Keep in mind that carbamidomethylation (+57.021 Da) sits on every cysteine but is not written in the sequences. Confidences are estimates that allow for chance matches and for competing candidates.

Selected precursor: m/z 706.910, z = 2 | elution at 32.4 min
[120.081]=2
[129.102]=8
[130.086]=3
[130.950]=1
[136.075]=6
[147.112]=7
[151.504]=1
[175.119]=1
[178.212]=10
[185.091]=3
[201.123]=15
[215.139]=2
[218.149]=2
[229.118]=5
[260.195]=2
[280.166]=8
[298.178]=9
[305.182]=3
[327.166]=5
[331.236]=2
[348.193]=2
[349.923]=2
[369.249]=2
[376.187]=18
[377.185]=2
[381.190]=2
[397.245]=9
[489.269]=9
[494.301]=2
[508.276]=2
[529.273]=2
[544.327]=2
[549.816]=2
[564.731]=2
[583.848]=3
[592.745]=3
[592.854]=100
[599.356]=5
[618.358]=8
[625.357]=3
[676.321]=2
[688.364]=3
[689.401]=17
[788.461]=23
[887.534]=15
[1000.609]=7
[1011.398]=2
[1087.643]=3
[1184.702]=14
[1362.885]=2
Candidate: DIPSLVVAGQKGTK (confident)
Precursor neutral mass: 1411.805 Da
Annotation:
- 147.112: y1
- 305.182: y3
- 618.358: y6
- 689.401: y7
- 788.461: y8
- 887.534: y9
- 1000.609: y10
- 1087.643: y11
- 544.327: y11++
- 1184.702: y12
- 592.854: y12++
- 229.118: b2
- 625.357: b6
- 129.102: y1-H2O
- 130.086: y1-NH3
- 583.848: y12-H2O++
- 508.276: b5-H2O
- 201.123: a2
- 298.178: a3
- 185.091: internal-PS
- 397.245: internal-PSLV

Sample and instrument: How were the spectra acquired? On Orbitrap Fusion ETD, using HCD. Origin: chemical peptide synthesis.